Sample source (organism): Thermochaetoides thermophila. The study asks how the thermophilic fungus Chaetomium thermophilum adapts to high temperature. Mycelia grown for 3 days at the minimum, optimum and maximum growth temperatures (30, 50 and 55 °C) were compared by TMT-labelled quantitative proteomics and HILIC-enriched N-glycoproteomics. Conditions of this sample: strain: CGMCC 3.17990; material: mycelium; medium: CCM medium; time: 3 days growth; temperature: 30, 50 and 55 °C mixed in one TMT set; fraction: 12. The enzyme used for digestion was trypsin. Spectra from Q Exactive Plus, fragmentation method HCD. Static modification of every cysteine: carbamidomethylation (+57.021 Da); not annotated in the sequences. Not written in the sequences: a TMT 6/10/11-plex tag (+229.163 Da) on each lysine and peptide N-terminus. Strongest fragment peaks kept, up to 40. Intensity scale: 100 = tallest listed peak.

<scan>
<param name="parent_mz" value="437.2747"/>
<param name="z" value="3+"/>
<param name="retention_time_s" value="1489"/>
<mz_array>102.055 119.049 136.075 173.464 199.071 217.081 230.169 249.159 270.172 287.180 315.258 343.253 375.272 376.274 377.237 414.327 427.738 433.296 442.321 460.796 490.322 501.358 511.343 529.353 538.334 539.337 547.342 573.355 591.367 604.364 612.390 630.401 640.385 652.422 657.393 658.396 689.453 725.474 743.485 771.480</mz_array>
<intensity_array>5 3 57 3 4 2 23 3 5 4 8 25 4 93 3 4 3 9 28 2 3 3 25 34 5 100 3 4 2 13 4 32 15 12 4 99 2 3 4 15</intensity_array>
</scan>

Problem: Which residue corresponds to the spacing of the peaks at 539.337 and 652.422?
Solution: Gap of 113.085 observed, consistent with residue mass 113.084 for leucine or isoleucine (L/I).

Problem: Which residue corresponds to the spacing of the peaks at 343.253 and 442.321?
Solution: The spacing comes out at 99.068. That corresponds to valine (V), residue mass 99.068.

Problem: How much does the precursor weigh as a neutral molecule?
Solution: It is 1308.802 Da, since (m/z − 1.00728) × 3 gives that value.

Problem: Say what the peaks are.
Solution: 376.274 y1, 539.337 y2, 270.172 y2^2, 652.422 y3, 343.253 b1, 442.321 b2, 529.353 b3, 658.396 b4, 771.480 b5, 511.343 b3-H2O, 640.385 b4-H2O, 315.258 a1, 414.327 a2, 501.358 a3, 630.401 a4, 743.485 a5, 199.071 internal SE-H2O, 217.081 internal SE, 102.055 E immonium, 136.075 Y immonium, 230.169 tag ion

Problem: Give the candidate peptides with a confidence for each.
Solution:
1. LVSELYK	0.99

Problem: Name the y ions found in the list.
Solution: y1, y2 and y3.

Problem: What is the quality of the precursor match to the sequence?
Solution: Calculated m/z: 437.2759; error: -2.8 ppm.